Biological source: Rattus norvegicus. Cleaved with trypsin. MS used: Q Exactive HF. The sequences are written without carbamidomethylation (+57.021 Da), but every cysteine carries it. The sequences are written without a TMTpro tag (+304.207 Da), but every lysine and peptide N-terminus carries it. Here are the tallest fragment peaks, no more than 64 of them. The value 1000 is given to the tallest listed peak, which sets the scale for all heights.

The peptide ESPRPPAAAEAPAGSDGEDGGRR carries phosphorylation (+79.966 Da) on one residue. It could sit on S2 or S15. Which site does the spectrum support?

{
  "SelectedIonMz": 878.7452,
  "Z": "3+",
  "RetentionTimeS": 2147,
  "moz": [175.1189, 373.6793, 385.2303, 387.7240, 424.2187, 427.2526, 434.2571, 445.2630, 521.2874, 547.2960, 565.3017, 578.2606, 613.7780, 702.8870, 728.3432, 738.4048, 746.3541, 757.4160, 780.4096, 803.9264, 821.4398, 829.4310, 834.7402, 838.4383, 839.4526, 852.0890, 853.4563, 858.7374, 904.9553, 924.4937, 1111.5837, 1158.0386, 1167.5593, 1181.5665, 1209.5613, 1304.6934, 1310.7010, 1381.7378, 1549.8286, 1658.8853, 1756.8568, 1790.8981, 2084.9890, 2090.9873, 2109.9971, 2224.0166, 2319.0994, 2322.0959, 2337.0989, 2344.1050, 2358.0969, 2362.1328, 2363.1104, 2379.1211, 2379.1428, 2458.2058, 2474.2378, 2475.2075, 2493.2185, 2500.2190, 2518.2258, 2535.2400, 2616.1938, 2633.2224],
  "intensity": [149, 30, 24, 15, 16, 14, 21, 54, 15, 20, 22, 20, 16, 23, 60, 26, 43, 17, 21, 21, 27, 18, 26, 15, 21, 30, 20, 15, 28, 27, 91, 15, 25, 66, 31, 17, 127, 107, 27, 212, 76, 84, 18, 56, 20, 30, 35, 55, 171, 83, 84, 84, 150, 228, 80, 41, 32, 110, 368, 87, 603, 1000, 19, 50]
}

Checked against b10 at 1310.7010, b11 at 1381.7378 and b13 at 1549.8286: S15 fits, no fit for S2. Site = S15; peptide = ESPRPPAAAEAPAGS[Phospho]DGEDGGRR.

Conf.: 0.99
What each peak is: {"y1": 175.1189, "y7²⁺": 373.6793, "b4²⁺": 387.7240, "y4-H2O": 427.2526, "b1": 434.2571, "y4": 445.2630, "b2": 521.2874, "b8-NH3²⁺": 547.2960, "y12-H3PO4²⁺": 578.2606, "y13-H3PO4²⁺": 613.7780, "y7-H2O": 728.3432, "y7": 746.3541, "b4-NH3": 757.4160, "b14²⁺": 803.9264, "b15-H3PO4²⁺": 838.4383, "b22-H3PO4²⁺": 1181.5665, "b10": 1310.7010, "b11": 1381.7378, "b13": 1549.8286, "b16-H3PO4": 1790.8981, "b22-H3PO4": 2362.1328}